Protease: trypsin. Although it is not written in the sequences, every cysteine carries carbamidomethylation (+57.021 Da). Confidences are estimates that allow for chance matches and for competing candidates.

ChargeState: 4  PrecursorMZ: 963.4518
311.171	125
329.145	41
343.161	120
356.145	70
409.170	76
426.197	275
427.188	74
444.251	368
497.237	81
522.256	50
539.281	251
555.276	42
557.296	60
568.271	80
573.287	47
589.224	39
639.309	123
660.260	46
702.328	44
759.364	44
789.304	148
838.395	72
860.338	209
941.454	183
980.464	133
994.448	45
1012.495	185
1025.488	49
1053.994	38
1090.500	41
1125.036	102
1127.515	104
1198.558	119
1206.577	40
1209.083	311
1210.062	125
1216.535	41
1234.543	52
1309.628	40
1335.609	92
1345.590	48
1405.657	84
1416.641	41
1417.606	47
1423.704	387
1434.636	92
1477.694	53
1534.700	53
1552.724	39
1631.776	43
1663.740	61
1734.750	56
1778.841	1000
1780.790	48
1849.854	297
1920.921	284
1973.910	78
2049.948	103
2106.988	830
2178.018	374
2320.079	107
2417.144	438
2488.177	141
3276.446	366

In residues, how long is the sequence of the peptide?
Number of residues: 38.

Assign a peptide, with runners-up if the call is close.
DNLTLW[Oxidation]TSSEAEAPAAAGEAAPEEPKADAPAAEEPKAE [very likely]

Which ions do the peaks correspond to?
- 311.171: internal APAA
- 329.145: internal AAGE
- 343.161: b3
- 356.145: internal PEE
- 426.197: b4-H2O
- 427.188: b4-NH3
- 444.251: y4
- 497.237: internal PAAAGE
- 539.281: b5-H2O
- 555.276: y5-H2O
- 557.296: b5
- 573.287: y5
- 702.328: y6
- 759.364: b6
- 941.454: y9
- 1012.495: y10
- 1025.488: y20²⁺
- 1053.994: y21²⁺
- 1125.036: y23²⁺
- 1127.515: y11
- 1198.558: y12
- 1209.083: y25²⁺
- 1216.535: b11-H2O
- 1234.543: b11
- 1309.628: y13-NH3
- 1335.609: y28-H2O²⁺
- 1345.590: b12-H2O
- 1416.641: b13-H2O
- 1417.606: b13-NH3
- 1423.704: y14
- 1434.636: b13
- 1552.724: y15
- 1778.841: y17
- 1849.854: y18
- 1920.921: y19
- 2049.948: y20
- 2106.988: y21
- 2178.018: y22
- 2320.079: y24
- 2417.144: y25
- 2488.177: y26
- 3276.446: y33-H2O

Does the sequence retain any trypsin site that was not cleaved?
2 skipped, after K26 and K36.

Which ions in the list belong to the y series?
y4, y5, y6, y9, y10, y11, y12, y14, y15, y17, y18, y19, y20, y21, y22, y23, y24, y25 and y26.